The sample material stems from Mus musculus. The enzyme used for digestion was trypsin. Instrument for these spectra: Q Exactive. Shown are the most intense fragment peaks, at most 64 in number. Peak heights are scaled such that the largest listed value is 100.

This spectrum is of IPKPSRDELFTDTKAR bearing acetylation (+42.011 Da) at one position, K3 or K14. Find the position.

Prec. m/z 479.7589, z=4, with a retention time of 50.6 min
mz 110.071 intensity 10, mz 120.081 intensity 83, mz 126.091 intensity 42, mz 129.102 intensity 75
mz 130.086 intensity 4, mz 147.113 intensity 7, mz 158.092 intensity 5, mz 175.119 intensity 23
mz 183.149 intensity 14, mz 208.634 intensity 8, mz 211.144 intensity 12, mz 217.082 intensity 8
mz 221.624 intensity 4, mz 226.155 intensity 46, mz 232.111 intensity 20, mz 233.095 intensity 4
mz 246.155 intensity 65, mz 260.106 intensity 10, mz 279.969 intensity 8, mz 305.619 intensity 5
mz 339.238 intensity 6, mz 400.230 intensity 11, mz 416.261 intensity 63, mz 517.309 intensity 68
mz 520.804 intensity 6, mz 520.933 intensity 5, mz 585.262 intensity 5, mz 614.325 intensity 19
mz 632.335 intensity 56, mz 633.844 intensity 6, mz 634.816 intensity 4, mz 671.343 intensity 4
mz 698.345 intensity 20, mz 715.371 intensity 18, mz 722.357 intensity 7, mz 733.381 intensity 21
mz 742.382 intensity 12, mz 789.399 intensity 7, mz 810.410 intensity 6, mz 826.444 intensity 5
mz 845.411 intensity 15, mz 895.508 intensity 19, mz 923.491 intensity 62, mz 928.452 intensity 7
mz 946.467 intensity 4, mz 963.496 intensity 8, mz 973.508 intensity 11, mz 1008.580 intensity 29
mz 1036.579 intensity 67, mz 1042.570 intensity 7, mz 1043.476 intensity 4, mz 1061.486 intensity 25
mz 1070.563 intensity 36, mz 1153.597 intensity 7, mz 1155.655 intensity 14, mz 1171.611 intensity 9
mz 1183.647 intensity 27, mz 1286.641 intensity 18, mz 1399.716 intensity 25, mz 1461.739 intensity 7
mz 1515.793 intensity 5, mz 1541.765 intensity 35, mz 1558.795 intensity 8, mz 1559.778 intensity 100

Ion evidence (y3 at 416.261, y4 at 517.309 and b9 at 1036.579) fits K14, not K3. The site is K14, that is, IPKPSRDELFTDTK[Acetyl]AR.

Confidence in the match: 99%
Marked peaks: 175.119 y1 +R, 246.155 y2 +A, 416.261 y3 +K[Acetyl], 208.634 y3 2+, 517.309 y4 +T, 632.335 y5 +D, 733.381 y6 +T, 789.399 y13 2+, 211.144 b2 +IP, 339.238 b3 +K, 923.491 b8, 1036.579 b9 +L, 1183.647 b10 +F, 1399.716 b12 +TD, 158.092 y1-NH3, 614.325 y5-H2O, 715.371 y6-H2O, 1559.778 y13-H2O, 633.844 b11-H2O 2+, 183.149 a2, 1008.580 a9, 1155.655 a10, 217.082 int(TD), 226.155 int(PK), 585.262 int(PSRDE), 698.345 int(PSRDEL), 120.081 imm. F, 126.091 imm. K(ac)-NH3